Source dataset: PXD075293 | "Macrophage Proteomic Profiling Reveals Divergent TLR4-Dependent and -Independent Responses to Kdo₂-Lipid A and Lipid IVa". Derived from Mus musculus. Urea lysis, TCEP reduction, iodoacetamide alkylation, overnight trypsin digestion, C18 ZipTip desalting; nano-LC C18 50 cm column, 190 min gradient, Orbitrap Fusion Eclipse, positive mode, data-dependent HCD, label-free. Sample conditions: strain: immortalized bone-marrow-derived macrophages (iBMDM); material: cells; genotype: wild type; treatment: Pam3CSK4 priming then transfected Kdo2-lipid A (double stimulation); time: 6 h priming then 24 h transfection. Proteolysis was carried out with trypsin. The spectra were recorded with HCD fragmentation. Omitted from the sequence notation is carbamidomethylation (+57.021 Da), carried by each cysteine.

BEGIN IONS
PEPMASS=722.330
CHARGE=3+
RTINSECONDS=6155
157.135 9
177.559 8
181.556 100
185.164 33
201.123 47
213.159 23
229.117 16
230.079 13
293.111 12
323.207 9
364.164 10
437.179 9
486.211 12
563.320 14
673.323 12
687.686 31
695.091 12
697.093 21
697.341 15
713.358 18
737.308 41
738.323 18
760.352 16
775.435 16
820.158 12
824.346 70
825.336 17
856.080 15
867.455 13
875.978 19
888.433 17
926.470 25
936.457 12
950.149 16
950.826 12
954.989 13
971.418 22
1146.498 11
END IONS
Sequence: IVSWLEYESSFSGEEM[Oxidation]QK
Estimated confidence: uncertain, 60%
Could also be: none in contention
Ion assignments: a2 (185.164) | b2 (213.159) | y8++ (486.211) | y6 (737.308) | y7-CH4SO (760.352) | y7 (824.346) | y8 (971.418)